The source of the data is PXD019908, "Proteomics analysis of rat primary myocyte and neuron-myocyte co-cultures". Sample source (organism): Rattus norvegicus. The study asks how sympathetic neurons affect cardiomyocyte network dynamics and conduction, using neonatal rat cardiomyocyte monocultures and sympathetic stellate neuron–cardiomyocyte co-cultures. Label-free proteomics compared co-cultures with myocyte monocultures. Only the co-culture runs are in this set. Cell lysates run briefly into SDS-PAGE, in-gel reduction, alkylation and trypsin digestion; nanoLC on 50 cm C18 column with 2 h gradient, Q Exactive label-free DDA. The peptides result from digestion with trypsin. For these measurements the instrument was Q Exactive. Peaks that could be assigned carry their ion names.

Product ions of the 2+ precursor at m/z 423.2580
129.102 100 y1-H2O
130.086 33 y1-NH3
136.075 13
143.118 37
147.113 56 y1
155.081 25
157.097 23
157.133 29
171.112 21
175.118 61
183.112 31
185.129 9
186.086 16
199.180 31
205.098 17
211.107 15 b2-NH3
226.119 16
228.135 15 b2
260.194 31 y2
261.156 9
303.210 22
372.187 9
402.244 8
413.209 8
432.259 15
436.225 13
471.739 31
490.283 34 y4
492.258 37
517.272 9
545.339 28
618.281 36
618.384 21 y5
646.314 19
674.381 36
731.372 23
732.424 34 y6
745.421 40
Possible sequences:
  LNKTELK, very strong
Modifications: none | Chemical formula: C37H68N10O12 | Theoretical neutral mass: 844.5018 Da | Precursor error: -0.4 ppm | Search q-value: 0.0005 | Source protein: Protein S100-A4 (S100a4, P05942) | Taxon: Rattus norvegicus | Observed mass: 844.501 Da